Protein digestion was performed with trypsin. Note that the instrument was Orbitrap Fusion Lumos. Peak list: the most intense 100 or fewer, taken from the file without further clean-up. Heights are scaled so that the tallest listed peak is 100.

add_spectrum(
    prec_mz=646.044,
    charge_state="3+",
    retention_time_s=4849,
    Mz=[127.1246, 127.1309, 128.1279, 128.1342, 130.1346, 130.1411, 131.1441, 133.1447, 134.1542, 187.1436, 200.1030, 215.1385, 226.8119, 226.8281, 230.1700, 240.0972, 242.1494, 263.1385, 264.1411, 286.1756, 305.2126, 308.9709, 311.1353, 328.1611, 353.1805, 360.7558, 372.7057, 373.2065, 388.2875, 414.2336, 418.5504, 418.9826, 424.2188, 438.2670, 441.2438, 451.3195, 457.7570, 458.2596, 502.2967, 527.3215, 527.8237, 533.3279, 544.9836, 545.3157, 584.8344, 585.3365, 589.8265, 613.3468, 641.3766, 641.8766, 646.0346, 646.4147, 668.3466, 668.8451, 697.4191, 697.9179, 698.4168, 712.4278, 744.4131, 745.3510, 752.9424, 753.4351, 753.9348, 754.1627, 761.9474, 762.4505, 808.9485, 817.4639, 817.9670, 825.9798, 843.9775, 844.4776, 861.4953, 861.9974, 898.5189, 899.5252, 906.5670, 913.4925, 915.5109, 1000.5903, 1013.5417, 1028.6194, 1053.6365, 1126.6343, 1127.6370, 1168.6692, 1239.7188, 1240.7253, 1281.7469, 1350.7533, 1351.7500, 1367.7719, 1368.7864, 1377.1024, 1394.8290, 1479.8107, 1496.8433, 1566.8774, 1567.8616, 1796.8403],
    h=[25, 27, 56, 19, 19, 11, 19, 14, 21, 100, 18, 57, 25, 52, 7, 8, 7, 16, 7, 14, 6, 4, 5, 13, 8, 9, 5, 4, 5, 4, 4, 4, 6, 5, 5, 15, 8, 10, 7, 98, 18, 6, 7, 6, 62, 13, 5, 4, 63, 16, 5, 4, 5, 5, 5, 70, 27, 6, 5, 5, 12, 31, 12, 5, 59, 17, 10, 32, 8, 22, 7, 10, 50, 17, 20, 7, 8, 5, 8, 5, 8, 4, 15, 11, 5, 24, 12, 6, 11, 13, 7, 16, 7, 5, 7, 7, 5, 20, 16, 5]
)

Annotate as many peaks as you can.
360.7558: y3 2+ +IK(+304.21)R | 906.5670: y5 +GE | 1053.6365: y6 +F | 527.3215: y6 2+ | 1168.6692: y7 +D | 584.8344: y7 2+ | 1281.7469: y8 +I | 641.3766: y8 2+ | 1394.8290: y9 +L | 697.9179: y9 2+ | 761.9474: y10 2+ +Q | 825.9798: y11 2+ +Q | 861.4953: y12 2+ +A | 215.1385: b2 +TL | 286.1756: b3 +A | 414.2336: b4 +Q | 752.9424: y10-H2O 2+ | 753.4351: y10-NH3 2+ | 817.4639: y11-NH3 2+ | 187.1436: a2 | 200.1030: internal AQ | 242.1494: internal QL | 328.1611: internal AQQ | 441.2438: internal LAQQ | 305.2126: intact tag | 127.1246: tag reporter | 127.1309: tag reporter | 128.1279: tag reporter | 128.1342: tag reporter | 130.1346: tag reporter | 130.1411: tag reporter | 131.1441: tag reporter | 133.1447: tag reporter | 134.1542: tag reporter | 527.8237: y6 2+ isotope | 585.3365: y7 2+ isotope | 641.8766: y8 2+ isotope | 698.4168: y9 2+ isotope | 753.9348: y10-NH3 2+ isotope | 762.4505: y10 2+ isotope | 817.9670: y11-NH3 2+ isotope | 861.9974: y12 2+ isotope

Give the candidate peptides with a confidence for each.
TLAQQLIDFGEIK(+304.21)R
Match confidence: 0.99

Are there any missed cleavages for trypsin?
Uncut after K13; total 1.